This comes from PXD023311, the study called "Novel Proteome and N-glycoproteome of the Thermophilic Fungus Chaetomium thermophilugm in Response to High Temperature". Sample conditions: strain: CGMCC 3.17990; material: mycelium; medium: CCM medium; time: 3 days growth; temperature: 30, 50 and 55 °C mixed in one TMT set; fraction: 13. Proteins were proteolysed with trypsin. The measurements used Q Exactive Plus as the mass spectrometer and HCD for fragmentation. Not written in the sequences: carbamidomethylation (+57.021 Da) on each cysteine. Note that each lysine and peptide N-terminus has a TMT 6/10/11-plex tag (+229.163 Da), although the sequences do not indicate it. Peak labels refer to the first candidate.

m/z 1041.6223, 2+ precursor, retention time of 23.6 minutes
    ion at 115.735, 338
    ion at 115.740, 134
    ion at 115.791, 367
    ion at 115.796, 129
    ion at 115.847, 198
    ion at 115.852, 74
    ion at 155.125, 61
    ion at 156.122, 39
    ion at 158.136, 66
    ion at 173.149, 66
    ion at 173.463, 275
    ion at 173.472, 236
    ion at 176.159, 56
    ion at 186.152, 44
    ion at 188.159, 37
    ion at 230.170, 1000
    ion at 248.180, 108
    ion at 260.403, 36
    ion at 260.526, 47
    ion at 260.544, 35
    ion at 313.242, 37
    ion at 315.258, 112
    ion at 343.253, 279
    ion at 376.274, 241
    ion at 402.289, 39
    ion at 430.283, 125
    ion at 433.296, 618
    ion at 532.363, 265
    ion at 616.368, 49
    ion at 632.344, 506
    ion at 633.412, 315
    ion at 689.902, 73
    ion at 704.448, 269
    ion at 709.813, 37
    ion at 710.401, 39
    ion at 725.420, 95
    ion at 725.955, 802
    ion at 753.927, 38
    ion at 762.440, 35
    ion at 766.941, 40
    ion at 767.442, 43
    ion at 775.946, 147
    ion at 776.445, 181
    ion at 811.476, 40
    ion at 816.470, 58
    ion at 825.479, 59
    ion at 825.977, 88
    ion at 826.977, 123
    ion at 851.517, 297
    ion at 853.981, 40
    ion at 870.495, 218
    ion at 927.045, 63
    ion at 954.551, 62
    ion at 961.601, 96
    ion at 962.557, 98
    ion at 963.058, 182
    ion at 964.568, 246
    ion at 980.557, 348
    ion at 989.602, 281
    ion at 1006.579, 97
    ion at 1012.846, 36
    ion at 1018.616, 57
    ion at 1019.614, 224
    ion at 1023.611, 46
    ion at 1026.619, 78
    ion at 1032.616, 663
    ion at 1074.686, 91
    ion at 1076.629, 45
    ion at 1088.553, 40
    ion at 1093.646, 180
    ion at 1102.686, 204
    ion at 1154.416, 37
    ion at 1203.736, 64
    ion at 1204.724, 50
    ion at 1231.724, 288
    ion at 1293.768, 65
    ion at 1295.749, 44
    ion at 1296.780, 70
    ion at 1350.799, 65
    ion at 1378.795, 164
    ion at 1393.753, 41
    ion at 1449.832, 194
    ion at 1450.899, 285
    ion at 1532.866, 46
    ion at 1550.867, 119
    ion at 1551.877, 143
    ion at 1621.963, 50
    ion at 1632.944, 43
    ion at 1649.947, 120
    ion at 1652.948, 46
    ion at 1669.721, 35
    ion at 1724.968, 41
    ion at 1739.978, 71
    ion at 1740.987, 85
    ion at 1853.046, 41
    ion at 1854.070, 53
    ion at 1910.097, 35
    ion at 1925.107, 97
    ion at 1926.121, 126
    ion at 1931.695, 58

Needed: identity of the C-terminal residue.
It is lysine (K).

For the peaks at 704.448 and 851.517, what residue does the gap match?
Difference 147.069, in line with phenylalanine (F) (residue mass 147.068).

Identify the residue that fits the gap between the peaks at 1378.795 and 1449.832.
Spacing 71.037 -> alanine (A), residue mass 71.037.

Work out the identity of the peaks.
376.274  y1
433.296  y2
532.363  y3
633.412  y4
704.448  y5
851.517  y6
980.557  y7
1093.646  y8
1450.899  y9
725.955  y9++
1652.948  y11
826.977  y11++
1739.978  y12
870.495  y12++
343.253  b1
430.283  b2
632.344  b4
989.602  b5
1102.686  b6
1231.724  b7
616.368  b7++
1378.795  b8
689.902  b8++
1449.832  b9
725.420  b9++
1550.867  b10
775.946  b10++
1649.947  b11
825.479  b11++
853.981  b12++
962.557  y7-H2O
1532.866  b10-H2O
766.941  b10-H2O++
816.470  b11-H2O++
315.258  a1
402.289  a2
961.601  a5
1074.686  a6
1203.736  a7
1350.799  a8
1032.616  p-H2O++
230.170  cleaved tag
767.442  b10-H2O++ 13C
776.445  b10++ 13C
825.977  b11++ 13C
1551.877  b10 13C
1740.987  y12 13C

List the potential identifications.
  LSSDKIEFATVGK	very high, 99%

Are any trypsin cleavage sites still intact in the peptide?
Missed after K5; count 1.

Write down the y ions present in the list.
y1, y2, y3, y4, y5, y6, y7, y8, y9, y11 and y12.